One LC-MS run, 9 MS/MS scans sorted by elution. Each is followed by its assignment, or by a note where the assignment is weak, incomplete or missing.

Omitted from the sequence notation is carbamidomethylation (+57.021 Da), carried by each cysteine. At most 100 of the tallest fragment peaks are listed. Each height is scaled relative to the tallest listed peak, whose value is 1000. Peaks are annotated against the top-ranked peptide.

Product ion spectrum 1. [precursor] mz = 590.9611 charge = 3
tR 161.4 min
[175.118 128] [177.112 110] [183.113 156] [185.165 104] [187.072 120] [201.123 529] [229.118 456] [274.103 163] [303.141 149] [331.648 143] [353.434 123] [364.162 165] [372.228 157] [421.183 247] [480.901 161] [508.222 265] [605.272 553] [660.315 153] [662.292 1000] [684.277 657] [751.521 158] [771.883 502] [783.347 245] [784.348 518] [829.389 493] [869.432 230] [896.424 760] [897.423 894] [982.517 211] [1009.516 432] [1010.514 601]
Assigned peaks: 364.162 (y3+ +CGK), 421.183 (y4+ +G), 508.222 (y5+ +S), 605.272 (y6+ +P), 303.141 (y6++), 662.292 (y7+ +G), 331.648 (y7++), 771.883 (y15++), 829.389 (y16++ +D), 229.118 (b2+ +ID), 784.348 (b7+), 897.423 (b8+ +I), 1010.514 (b9+ +L), 201.123 (a2+), 869.432 (a8+), 982.517 (a9+)
Top candidate: IDSGEFLILVGPSGCGK with a sodium ion in place of a proton (+21.982 Da) (unlocalised) (confidence 90%)

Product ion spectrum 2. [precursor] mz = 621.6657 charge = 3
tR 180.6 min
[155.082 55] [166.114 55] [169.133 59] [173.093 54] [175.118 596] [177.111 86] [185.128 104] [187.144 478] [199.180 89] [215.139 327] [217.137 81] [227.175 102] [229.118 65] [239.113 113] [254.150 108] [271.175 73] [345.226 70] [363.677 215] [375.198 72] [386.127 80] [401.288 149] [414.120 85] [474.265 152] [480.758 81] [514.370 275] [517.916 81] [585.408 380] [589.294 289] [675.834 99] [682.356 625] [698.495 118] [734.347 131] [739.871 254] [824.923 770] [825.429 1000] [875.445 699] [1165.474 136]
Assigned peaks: 175.118 (y1+ +R), 401.288 (y3+ +LL), 514.370 (y4+ +L), 585.408 (y5+ +A), 698.495 (y6+ +L), 682.356 (y13++), 739.871 (y14++ +D), 824.923 (y16++ +GL), 875.445 (y17++ +T), 215.139 (b2+ +IT), 271.175 (y2-NH3+), 254.150 (b3-H2O+), 187.144 (a2+), 155.082 (int(GP)), 185.128 (int(LA)), 199.180 (int(LL-CO)), 227.175 (int(LL)), 229.118 (int(LD)), 825.429 (y16++ 13C)
Top candidate: ITGLDGPGESSELALLLR with a sodium ion in place of a proton (+21.982 Da) (unlocalised) (confidence 90%)

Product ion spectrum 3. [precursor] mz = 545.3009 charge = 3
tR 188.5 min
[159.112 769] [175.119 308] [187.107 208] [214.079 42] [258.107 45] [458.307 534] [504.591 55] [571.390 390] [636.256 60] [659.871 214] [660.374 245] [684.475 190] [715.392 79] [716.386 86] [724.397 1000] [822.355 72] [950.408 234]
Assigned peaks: 175.119 (y1+ +R), 458.307 (y4+ +GLL), 571.390 (y5+ +L), 684.475 (y6+ +L), 659.871 (y11++), 724.397 (y12++ +E), 187.107 (b2+ +SV), 822.355 (b7+), 950.408 (b8+ +Q), 715.392 (y12-H2O++), 159.112 (a2+), 258.107 (int(EQ)), 660.374 (y11++ 13C)
Top candidate: SVEQLNEQLLGLLR + a sodium ion in place of a proton (+21.982 Da) (site open) (confidence 90%)

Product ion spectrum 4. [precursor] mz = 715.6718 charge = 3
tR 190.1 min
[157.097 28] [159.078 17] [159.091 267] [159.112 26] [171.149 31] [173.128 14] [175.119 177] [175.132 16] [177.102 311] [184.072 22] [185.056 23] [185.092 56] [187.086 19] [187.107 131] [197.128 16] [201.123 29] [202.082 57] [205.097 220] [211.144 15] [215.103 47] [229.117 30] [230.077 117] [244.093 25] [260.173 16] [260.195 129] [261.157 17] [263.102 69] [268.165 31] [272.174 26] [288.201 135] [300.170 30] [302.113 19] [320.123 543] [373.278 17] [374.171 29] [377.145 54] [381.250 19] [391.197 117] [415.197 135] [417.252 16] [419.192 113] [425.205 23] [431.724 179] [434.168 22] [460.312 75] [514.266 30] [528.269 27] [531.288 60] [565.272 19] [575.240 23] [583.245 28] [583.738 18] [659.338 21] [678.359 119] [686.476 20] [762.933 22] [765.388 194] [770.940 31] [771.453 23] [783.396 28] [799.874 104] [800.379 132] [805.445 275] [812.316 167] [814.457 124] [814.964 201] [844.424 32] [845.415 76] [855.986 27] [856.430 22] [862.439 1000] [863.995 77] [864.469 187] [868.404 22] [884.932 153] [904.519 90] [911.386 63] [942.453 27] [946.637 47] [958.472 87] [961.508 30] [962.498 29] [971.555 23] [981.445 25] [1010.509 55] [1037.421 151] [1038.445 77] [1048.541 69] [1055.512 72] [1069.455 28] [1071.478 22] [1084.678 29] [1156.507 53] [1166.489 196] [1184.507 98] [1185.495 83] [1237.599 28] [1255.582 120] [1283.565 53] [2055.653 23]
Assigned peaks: 175.119 (y1+ +R), 288.201 (y2+ +L), 531.288 (y4+ +NE), 678.359 (y5+ +F), 765.388 (y6+ +S), 862.439 (y7+ +P), 431.724 (y7++), 961.508 (y8+ +V), 1048.541 (y9+ +S), 799.874 (y14++), 856.430 (y15++ +I), 884.932 (y16++ +G), 958.472 (y17++ +F), 230.077 (b2+ +ND), 377.145 (b3+ +F), 434.168 (b4+ +G), 812.316 (b8+), 911.386 (b9+ +V), 1184.507 (b11+ +WS), 1283.565 (b12+ +V), 514.266 (y4-NH3+), 844.424 (y7-H2O+), 845.415 (y7-NH3+), 1166.489 (b11-H2O+), 202.082 (a2+), 1156.507 (a11+), 157.097 (int(PS-CO)), 159.112 (int(SV-CO)), 177.102 (int(FG-CO)), 185.092 (int(PS)), 187.107 (int(SV)), 197.128 (int(VP)), 205.097 (int(FG)), 244.093 (int(NE)), 263.102 (int(DF)), 320.123 (int(DFG)), 159.091 (imm(W)), 800.379 (y14++ 13C)
Top candidate: NDFGIGADVWSVPSFNELR with a sodium ion in place of a proton (+21.982 Da); the site is not settled (confidence 90%)

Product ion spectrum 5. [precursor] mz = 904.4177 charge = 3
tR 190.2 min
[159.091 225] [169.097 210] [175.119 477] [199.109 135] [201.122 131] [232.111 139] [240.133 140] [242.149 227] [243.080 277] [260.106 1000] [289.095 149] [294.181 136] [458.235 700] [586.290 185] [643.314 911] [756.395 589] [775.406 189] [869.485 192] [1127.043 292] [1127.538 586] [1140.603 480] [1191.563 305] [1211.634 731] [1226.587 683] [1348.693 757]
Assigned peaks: 175.119 (y1+ +R), 458.235 (y4+ +PGE), 586.290 (y6+ +GA), 643.314 (y7+ +G), 756.395 (y8+ +L), 869.485 (y9+ +L), 1140.603 (y12+ +AAE), 1211.634 (y13+ +A), 1348.693 (y14+ +H), 1127.043 (y22++), 1226.587 (y25++ +AGA), 260.106 (b2+ +VC), 1127.538 (b23++), 232.111 (a2+), 169.097 (int(AP)), 289.095 (int(CAG)), 159.091 (imm(W))
Top candidate: VCAGAGFDEAAWQHAAAELLGGAPGER (confidence 90%)

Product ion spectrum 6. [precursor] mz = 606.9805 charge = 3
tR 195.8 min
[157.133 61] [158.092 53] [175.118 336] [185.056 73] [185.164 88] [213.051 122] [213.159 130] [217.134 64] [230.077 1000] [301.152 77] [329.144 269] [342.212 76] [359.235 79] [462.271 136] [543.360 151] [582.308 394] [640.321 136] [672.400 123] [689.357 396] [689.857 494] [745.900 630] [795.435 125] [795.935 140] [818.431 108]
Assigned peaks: 175.118 (y1+ +R), 359.235 (y3+ +LA), 543.360 (y5+ +AL), 582.308 (y11++), 689.357 (y13++ +VD), 745.900 (y14++ +I), 795.435 (y15++ +V), 230.077 (b2+ +DN), 329.144 (b3+ +V), 158.092 (y1-NH3+), 342.212 (y3-NH3+), 213.051 (b2-NH3+), 301.152 (a3+), 185.164 (int(VI-CO)), 213.159 (int(VI)), 689.857 (y13++ 13C), 795.935 (y15++ 13C)
Top candidate: DNVIVDLGNNAEALLAR with a sodium ion in place of a proton (+21.982 Da); the site is not settled (confidence 40%)

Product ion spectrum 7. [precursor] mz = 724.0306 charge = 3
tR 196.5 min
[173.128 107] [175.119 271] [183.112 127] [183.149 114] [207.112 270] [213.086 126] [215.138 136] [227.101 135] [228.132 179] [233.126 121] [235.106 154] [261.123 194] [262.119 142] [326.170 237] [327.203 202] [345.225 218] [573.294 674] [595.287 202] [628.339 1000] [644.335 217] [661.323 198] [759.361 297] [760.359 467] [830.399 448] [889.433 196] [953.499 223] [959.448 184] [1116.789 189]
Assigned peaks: 573.294 (y7+), 644.335 (y8+ +A), 759.361 (y9+ +D), 830.399 (y10+ +A), 959.448 (y11+ +E), 235.106 (b2+ +SF), 595.287 (b5+ +FNV), 207.112 (a2+), 228.132 (int(LGG)), 262.119 (int(GGF)), 327.203 (int(NVI)), 760.359 (y9+ 13C)
Top candidate: SFFNVILGGFGAEADAGGPAGSK via the M+1 peak (confidence 90%)

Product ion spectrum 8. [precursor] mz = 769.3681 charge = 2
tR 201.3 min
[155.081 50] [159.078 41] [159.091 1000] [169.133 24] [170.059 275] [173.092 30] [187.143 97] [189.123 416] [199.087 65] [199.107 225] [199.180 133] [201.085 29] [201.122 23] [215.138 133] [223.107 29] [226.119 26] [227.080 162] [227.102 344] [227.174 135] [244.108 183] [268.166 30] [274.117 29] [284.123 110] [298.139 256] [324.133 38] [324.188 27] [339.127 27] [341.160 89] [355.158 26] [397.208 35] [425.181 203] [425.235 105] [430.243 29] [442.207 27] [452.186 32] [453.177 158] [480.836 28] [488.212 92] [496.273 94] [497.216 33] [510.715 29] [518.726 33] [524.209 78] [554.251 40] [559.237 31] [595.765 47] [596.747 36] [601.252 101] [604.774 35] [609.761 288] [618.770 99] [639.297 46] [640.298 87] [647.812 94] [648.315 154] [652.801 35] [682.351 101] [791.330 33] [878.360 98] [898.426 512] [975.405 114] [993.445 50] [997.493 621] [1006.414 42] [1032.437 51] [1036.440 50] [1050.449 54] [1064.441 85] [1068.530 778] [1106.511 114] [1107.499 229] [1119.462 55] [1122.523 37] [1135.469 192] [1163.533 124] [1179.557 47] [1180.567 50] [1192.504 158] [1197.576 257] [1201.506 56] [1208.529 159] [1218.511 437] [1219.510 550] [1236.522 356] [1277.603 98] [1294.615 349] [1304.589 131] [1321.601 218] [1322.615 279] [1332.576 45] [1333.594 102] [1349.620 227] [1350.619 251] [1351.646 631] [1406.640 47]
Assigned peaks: 189.123 (y2+ +LG), 898.426 (y8+), 997.493 (y9+ +V), 1068.530 (y10+ +A), 1197.576 (y11+ +E), 1294.615 (y12+ +P), 1351.646 (y13+ +G), 244.108 (b2+ +WG), 341.160 (b3+ +P), 640.298 (b6+ +EAV), 791.330 (b7+ +E[Cation:Na]), 878.360 (b8+ +S), 1064.441 (b9+ +W), 1135.469 (b10+ +A), 1236.522 (b11+ +T), 1349.620 (b12+ +L), 1179.557 (y11-H2O+), 452.186 (b4-H2O+), 1218.511 (b11-H2O+), 1036.440 (a9+), 1208.529 (a11+), 155.081 (int(GP)), 173.092 (int(AT)), 187.143 (int(TL-CO)), 199.107 (int(PE-CO)), 199.180 (int(LL-CO)), 201.085 (int(EA)), 215.138 (int(TL)), 227.102 (int(PE)), 227.174 (int(LL)), 274.117 (int(SW)), 284.123 (int(GPE)), 298.139 (int(PEA)), 355.158 (int(GPEA)), 397.208 (int(PEAV)), 524.209 (int(VE[Cation:Na]SW)), 159.091 (imm(W)), 1180.567 (y11-H2O+ 13C), 1219.510 (b11-H2O+ 13C), 1350.619 (b12+ 13C)
Top candidate: WGPEAVESWATLLG with a sodium ion in place of a proton (+21.982 Da); the site is not settled (confidence 90%)

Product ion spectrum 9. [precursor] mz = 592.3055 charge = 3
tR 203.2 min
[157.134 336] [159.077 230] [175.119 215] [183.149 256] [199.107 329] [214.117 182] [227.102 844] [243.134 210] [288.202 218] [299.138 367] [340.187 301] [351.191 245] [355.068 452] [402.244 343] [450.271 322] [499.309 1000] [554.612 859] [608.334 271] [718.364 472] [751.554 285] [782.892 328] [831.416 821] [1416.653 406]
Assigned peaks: 450.271 (y4+), 718.364 (y12++), 782.892 (y13++ +E), 831.416 (y14++ +P), 554.612 (y14+++), 340.187 (b3+ +LPE), 183.149 (a2+)
Top candidate: LPELNEEFFALFGVK with a sodium ion in place of a proton (+21.982 Da) (unlocalised) (confidence 40%)

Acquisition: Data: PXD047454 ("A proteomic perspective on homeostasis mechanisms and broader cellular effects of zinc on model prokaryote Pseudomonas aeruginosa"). Source organism: Pseudomonas aeruginosa PAO1. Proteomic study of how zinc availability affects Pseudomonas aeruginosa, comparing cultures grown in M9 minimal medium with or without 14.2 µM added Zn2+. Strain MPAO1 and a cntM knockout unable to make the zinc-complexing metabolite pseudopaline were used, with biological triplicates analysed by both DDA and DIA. Sample details: material: cells; medium: M9 minimal medium; time: 16 h (mid-log phase). Enzymatic digestion was performed using trypsin. Instrument = Q Exactive.